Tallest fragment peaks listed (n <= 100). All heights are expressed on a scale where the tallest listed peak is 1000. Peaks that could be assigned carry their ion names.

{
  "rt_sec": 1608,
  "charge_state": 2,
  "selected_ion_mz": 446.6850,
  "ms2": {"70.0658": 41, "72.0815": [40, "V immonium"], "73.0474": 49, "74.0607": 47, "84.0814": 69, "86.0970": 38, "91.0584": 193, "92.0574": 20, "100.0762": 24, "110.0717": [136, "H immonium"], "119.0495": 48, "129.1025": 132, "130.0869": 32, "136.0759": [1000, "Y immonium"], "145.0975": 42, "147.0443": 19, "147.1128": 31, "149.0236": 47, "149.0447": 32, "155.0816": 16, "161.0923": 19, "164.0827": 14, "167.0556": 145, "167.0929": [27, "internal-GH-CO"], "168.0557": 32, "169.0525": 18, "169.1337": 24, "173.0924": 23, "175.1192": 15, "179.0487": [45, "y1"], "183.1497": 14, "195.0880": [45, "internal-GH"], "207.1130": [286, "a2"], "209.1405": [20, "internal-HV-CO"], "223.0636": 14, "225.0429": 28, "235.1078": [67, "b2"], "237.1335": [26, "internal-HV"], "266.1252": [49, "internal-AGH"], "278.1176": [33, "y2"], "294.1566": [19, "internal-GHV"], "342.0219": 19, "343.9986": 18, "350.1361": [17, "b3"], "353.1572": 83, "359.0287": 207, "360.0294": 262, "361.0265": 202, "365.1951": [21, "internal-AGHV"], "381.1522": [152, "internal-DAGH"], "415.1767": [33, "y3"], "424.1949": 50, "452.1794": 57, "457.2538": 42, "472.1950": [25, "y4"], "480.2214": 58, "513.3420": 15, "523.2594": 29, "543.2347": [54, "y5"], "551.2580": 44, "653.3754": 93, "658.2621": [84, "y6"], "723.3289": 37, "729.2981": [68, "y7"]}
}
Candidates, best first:
- YADAGHVC(+57.02) (confidence 99%)
Modified residues: carbamidomethylation on C8; Error: +1.1 ppm; Matched intensity: 48%; Cleavages seen: 7 of 7; Species: Homo sapiens; Precursor neutral mass: 891.355 Da

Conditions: The sample under study is from Homo sapiens. Recorded for this sample: material: cells; genotype: EGFR Y998A; treatment: EGF; extract: EGFR immunoprecipitate; method: AP-MS, Q Exactive. Dissociation method: HCD.